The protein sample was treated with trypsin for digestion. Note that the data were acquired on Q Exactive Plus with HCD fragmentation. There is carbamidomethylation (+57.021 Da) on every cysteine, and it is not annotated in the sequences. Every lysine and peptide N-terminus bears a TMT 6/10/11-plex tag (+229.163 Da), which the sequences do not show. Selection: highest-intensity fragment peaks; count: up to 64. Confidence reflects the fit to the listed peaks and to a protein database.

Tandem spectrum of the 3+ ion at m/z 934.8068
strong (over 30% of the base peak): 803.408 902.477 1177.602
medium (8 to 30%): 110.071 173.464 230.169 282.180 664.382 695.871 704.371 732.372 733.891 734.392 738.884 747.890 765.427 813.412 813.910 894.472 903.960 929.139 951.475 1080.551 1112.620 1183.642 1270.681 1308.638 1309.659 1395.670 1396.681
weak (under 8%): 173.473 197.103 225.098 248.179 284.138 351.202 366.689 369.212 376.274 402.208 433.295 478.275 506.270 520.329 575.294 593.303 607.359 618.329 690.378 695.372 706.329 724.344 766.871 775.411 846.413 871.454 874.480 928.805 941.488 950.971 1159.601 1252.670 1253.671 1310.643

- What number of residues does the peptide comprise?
  It has 23 residues.

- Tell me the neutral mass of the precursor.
  Evaluating 3 × (m/z − 1.00728) gives 2801.399 Da.

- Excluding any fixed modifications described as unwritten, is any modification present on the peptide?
  No, none.

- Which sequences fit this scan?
  #1 ATSENAVPIASHSMPWETGSSGK (confidence 0.99)

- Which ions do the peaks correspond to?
  376.274 -> y1 | 433.295 -> y2 | 520.329 -> y3 | 607.359 -> y4 | 664.382 -> y5 | 765.427 -> y6 | 894.472 -> y7 | 1080.551 -> y8 | 1177.602 -> y9 | 1308.638 -> y10 | 1395.670 -> y11 | 766.871 -> y12(2+) | 950.971 -> y16(2+) | 618.329 -> b4 | 732.372 -> b5 | 803.408 -> b6 | 902.477 -> b7 | 1112.620 -> b9 | 1183.642 -> b10 | 1270.681 -> b11 | 704.371 -> b12(2+) | 747.890 -> b13(2+) | 813.412 -> b14(2+) | 1159.601 -> y9-18 | 1252.670 -> b11-18 | 695.372 -> b12-18(2+) | 738.884 -> b13-18(2+) | 775.411 -> a6 | 874.480 -> a7 | 928.805 -> parent-18(3+) | 929.139 -> parent-17(3+) | 197.103 -> int(SH-28) | 225.098 -> int(SH) | 282.180 -> int(PIA) | 284.138 -> int(PW) | 369.212 -> int(PIAS) | 506.270 -> int(PIASH) | 593.303 -> int(PIASHS) | 110.071 -> imm. H | 230.169 -> whole tag | 813.910 -> b14(2+) iso1 | 1253.671 -> b11-18 iso1 | 1396.681 -> y11 iso1

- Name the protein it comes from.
  Uncharacterized protein (CTHT_0012320, G0S147, Chaetomium thermophilum), residues 59 to 81.

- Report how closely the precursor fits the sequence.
  The mass error is -2.6 ppm, as the calculated m/z is 934.8093.